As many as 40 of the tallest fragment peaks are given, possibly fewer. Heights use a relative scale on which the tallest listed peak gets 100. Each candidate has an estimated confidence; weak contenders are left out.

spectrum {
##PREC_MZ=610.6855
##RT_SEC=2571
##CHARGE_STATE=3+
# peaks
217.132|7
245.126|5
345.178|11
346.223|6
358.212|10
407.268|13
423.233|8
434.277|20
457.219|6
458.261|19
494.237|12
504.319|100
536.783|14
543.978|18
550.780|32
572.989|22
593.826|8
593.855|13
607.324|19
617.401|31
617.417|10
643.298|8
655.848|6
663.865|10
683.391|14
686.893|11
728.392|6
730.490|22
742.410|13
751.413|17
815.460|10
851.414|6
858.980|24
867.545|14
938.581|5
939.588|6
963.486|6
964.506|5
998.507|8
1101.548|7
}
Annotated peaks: 504.32 [y4] | 550.78 [b9++] | 617.40 [y5] | 858.98 [y14++] | 730.49 [y6] | 572.99 [y14+++] | 434.28 [y7++] | 607.32 [b10++] | 458.26 [b4] | 543.98 [y13+++] | 751.41 [y12++] | 867.55 [y7] | 742.41 [y12-H2O++] | 407.27 [y3] | 593.86 [y10++] | 686.89 [y11++] | 345.18 [internal SKE] | 815.46 [y13++] | 663.87 [b11++] | 358.21 [internal IPF] | 423.23 [internal TAHI] | 963.49 [b8] | 457.22 [internal FTAH] | 939.59 [y8 13C] | 938.58 [y8]
Suggested sequence: ISKEWFTAHIIPFLK [99%]
Mods: none
Elemental formula: C91H136N20O20
Monoisotopic mass: 1829.0240 Da
Mass error: +5.8 ppm
Share of listed intensity explained: 79%
Bond coverage: 11 of 14
Species: Mus musculus
Order not fixed by the main ion series: F6-T7, F13-K15

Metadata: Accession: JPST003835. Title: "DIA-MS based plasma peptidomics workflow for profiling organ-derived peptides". The material is from Mus musculus. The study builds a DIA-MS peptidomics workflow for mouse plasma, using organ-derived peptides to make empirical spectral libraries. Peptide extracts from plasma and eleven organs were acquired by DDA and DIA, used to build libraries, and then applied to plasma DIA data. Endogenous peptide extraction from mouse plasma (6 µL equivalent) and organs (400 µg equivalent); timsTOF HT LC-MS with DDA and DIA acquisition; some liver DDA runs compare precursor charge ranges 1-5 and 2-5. Sample details: material: pancreas; extract: endogenous peptide extract. Keep in mind that nobody digested this sample with a protease before measuring it. These spectra were measured on timsTOF HT.